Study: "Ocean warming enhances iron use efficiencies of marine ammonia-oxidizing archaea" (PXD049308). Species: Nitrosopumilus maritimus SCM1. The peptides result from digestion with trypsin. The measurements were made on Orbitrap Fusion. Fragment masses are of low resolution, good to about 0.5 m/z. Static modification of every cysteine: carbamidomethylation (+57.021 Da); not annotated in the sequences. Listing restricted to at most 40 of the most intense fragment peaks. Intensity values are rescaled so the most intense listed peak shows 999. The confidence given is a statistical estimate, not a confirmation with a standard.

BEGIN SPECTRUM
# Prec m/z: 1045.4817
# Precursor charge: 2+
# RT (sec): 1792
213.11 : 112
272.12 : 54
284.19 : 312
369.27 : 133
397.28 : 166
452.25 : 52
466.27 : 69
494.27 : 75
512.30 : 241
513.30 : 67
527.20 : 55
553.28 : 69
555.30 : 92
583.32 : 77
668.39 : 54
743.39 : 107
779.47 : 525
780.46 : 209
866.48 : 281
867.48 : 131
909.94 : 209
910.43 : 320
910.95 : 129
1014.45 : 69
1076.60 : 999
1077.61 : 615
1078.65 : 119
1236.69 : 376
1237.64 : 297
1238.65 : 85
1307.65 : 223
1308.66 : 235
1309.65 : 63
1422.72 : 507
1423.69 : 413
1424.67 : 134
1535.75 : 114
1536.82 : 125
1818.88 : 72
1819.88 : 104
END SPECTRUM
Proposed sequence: DGVPDAIDACPLSPETYNR
Match confidence: 99%
Alternative assignments: none in contention
PTMs: only the fixed ones; Elemental formula: C88H136N24O33S; Monoisotopic mass: 2088.9422 Da; Share of listed intensity explained: 70%; Protein match: AAA ATPase containing von Willebrand factor type A (VWA) domain (Nmar_1528, A9A4X0); Taxon: Nitrosopumilus maritimus
Fragment annotation: 452.25 = y3, 553.28 = y4, 779.47 = y6, 866.48 = y7, 1076.60 = y9, 1236.69 = y10, 1307.65 = y11, 1422.72 = y12, 1535.75 = y13, 1818.88 = y16, 909.94 = y16++, 369.27 = b4, 555.30 = b6, 668.39 = b7, 1014.45 = b10, 466.27 = b5-H2O, 527.20 = a6, 780.46 = y6 isotope, 867.48 = y7 isotope, 1077.61 = y9 isotope, 1237.64 = y10 isotope, 1423.69 = y12 isotope, 1536.82 = y13 isotope